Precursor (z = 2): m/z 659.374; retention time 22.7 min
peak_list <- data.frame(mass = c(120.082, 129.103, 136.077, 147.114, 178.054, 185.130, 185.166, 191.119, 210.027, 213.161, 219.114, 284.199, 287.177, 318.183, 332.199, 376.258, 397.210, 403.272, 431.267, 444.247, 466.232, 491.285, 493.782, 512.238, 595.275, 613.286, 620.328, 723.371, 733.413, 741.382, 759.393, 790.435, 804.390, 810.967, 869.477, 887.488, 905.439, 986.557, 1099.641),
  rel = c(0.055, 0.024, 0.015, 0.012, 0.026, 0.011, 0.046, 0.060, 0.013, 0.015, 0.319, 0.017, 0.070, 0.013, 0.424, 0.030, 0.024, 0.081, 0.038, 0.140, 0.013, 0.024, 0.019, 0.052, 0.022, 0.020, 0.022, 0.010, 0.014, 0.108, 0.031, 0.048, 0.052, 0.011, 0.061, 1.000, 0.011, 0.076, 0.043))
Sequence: FALVPGIEDTKK
Estimated probability: 99%
Modifications: none; Chemical formula: C61H100N14O18; Calculated mass: 1316.7340 Da; Bonds covered: 9 of 11; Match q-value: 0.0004; Species: Kuenenia stuttgartiensis; Observed mass: 1316.733 Da
Assignments:
y(1)	147.11
y(3)	376.26
y(4)	491.29
y(5)	620.33
y(6)	733.41
y(7)	790.44
y(8)	887.49
y(8)^2	444.25
y(9)	986.56
y(9)^2	493.78
y(10)	1099.64
b(2)	219.11
b(3)	332.20
b(4)	431.27
y(1)-H2O	129.10
y(8)-H2O	869.48
a(2)	191.12
a(4)	403.27
internal-AL	185.13
internal-LV-CO	185.17
internal-LV	213.16
internal-ALV	284.20
internal-PGIE	397.21
internal-PGIED	512.24
internal-PGIEDT	613.29
F immonium	120.08

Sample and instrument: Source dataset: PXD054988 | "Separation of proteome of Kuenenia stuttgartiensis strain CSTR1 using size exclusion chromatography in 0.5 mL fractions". The sample was sourced from Candidatus Kuenenia stuttgartensis. Sample conditions: run type: fraction series; strain: CSTR1; material: cell extract; extract: size exclusion fraction F18 (0.5 mL); fraction: F18. Peptides were generated by digestion with trypsin. Measured on Orbitrap Fusion (HCD).